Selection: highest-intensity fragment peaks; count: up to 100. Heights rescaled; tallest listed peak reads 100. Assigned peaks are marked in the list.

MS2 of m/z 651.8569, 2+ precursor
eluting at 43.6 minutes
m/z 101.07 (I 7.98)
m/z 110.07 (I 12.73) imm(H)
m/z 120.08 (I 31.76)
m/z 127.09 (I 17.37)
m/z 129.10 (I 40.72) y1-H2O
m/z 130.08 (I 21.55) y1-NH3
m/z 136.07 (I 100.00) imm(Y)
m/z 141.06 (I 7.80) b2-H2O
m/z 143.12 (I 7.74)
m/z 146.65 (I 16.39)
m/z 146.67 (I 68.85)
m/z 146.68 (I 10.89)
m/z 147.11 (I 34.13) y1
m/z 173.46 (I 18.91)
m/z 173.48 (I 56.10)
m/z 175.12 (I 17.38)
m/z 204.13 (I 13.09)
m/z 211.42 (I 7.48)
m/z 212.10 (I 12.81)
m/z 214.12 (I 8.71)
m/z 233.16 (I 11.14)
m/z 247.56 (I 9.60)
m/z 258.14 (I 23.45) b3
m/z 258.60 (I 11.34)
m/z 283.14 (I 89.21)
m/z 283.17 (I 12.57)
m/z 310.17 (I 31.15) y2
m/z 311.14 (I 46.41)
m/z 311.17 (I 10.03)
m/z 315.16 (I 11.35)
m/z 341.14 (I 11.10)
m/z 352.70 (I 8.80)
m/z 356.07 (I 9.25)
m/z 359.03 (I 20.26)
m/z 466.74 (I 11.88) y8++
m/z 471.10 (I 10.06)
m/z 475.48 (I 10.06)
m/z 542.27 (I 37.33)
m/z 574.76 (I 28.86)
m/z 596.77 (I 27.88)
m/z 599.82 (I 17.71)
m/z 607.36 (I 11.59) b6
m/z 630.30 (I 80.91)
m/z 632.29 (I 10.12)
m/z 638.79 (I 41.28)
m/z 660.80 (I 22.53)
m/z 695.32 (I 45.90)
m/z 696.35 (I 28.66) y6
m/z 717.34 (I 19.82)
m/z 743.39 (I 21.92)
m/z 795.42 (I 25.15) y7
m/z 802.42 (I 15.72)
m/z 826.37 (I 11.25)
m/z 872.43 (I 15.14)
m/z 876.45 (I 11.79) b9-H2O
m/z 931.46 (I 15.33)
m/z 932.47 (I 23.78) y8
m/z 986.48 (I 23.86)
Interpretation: TGVLHVGETVYK
Match confidence: 99%
PTMs: none
Chemical formula: C59H95N15O18
Calculated mass: 1301.6980 Da
Error: +1.0 ppm
Matched intensity: 28%
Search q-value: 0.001

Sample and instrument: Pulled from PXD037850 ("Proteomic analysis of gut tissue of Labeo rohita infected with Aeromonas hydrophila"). The sample analysed here came from Labeo rohita. Sample conditions: material: intestine tissue; treatment: vehicle (PBS injection); time: 48 hours post infection. Digestion: trypsin. Recorded with HCD fragmentation (instrument: Orbitrap Fusion).